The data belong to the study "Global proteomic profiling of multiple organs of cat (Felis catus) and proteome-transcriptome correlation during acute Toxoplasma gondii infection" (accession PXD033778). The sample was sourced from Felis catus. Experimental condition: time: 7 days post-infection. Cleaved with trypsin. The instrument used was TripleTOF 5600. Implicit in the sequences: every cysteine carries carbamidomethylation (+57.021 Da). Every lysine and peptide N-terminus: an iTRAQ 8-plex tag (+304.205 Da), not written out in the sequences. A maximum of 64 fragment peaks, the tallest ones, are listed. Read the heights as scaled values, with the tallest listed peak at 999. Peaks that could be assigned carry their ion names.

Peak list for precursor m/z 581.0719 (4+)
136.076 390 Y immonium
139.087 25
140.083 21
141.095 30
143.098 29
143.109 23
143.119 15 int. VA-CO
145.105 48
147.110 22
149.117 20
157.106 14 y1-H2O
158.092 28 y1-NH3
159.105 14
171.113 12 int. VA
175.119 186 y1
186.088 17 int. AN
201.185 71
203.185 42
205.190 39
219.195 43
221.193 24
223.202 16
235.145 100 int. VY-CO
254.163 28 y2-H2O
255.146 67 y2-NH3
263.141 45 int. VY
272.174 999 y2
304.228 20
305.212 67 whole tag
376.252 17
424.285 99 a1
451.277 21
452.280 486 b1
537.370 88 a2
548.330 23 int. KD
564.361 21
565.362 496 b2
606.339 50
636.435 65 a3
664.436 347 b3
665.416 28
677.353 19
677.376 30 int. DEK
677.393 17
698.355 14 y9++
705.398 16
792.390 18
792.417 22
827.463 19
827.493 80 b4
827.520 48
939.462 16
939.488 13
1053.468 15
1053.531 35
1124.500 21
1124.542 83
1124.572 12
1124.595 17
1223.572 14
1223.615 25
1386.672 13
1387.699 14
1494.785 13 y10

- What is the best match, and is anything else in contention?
  FLVYVANFDEKDPR (prob. 99%)

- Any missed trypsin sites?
  The peptide has 1, after K11.

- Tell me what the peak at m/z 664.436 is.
  m/z 664.436 is b3: the first 3 residues (FLV), charge 1+.

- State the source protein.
  Rab GDP dissociation inhibitor (GDI2, A0ABI7Y7N5), residues 143 to 156.

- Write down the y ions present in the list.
  y1, y2, y9 and y10.